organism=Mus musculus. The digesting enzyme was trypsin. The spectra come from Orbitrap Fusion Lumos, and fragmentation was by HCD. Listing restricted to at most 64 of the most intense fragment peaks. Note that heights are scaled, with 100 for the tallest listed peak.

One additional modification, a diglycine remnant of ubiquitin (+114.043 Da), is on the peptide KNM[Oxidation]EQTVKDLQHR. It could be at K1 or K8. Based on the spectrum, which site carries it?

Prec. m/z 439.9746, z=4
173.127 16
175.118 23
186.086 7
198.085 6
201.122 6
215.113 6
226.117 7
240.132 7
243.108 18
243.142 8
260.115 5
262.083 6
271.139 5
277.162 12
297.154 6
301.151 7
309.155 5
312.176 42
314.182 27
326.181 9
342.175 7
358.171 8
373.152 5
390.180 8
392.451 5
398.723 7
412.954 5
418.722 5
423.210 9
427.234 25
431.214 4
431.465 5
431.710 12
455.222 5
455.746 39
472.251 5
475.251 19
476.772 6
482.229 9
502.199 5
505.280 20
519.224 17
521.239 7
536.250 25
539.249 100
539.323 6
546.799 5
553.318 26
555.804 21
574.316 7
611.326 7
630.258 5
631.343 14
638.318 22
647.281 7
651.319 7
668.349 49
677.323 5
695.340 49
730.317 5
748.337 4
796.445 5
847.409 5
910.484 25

The site that agrees with y6++ at 455.746, y8++ at 555.804 and y6 at 910.484 is K8 and not K1. The position is K8, as in KNM[Oxidation]EQTVK[GG]DLQHR.

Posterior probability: 0.99
Fragment annotation:
173.127	int TV-CO
175.118	y1
201.122	int TV
226.117	b2-NH3
243.142	b2
260.115	b4++
262.083	int NM[Oxidation]
277.162	y4++
312.176	y2
326.181	b3-CH4SO
358.171	int K[GG]D
373.152	b3-NH3
390.180	b3
423.210	y3-NH3
455.222	b4-CH4SO
455.746	y6++
502.199	b4-NH3
505.280	y7++
519.224	b4
546.799	y8-H2O++
553.318	y4
555.804	y8++
611.326	y9-NH3++
630.258	b5-NH3
647.281	b5
651.319	y5-NH3
668.349	y5
730.317	b6-H2O
748.337	b6
847.409	b7
910.484	y6
Looks chimeric with: GGAGVGSM[Oxidation]TK (2+, m/z 440.71): b3 186.086, b4 243.108, b5 342.175, y4 482.229, y5 539.249, y6 638.318, y7 695.340